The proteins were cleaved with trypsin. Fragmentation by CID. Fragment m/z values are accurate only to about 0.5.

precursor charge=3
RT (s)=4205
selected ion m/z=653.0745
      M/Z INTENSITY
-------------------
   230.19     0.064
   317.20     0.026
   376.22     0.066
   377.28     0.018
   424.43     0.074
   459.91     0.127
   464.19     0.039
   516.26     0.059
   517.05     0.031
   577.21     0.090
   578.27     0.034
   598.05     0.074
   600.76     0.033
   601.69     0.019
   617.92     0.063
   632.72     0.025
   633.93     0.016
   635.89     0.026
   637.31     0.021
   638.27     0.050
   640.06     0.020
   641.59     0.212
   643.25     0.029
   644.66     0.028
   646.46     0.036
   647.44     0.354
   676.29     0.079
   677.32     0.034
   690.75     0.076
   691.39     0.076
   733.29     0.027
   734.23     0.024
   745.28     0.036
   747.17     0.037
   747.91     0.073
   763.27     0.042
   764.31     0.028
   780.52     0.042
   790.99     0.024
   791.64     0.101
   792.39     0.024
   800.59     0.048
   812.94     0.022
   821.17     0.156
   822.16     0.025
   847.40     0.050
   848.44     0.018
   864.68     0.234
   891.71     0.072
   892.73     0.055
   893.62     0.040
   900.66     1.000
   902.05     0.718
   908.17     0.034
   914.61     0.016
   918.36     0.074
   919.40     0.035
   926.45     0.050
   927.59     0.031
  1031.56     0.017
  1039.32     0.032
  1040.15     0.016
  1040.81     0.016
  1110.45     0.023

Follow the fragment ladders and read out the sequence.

The precursor at m/z 653.0745 with charge 3+ has a neutral mass of 1956.202 Da.

The y-ion series, read from the C-terminus, with a start of 19.018 (water plus a proton):
y1 376.22: +357.20 = K(+229.16)
y2 733.29: +357.07 = K(+229.16)
y3 847.40: +114.11 = N
y4 918.36: +70.96 = A
y5 1031.56: +113.20 = L/I
Spacing between the final y ion and MH+: 925.65 = residues left unassigned

Reading the b ions from the N-terminus, with a proton (1.007) as the start:
b1 317.20: +316.19 = S with the terminal +229.16
b2 464.19: +146.99 = F
b3 577.21: +113.02 = L/I
b4 676.29: +99.08 = V
b5 763.27: +86.98 = S
b6 926.45: +163.18 = Y
b8 1110.45: +184.00 = a gap consistent with A + L/I, or P + S
Step from the final b ion to the whole peptide (MH+ - H2O): 828.75 = residues left unassigned

So the match is (+229.16)-SFLVSYIANK(+229.16)K(+229.16), and its mass works out to 1956.202 Da. Note that the steps do not separate L from I.

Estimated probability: 0.99
Matched peaks:
376.22  y1
733.29  y2
847.40  y3
918.36  y4
459.91  y4(2+)
1031.56  y5
516.26  y5(2+)
641.59  y7(2+)
821.17  y10(2+)
317.20  b1
464.19  b2
577.21  b3
676.29  b4
763.27  b5
926.45  b6
1110.45  b8
791.64  b10(2+)
900.66  y4-H2O
377.28  y1 M+1
578.27  b3 M+1
677.32  b4 M+1
848.44  y3 M+1
919.40  y4 M+1
927.59  b6 M+1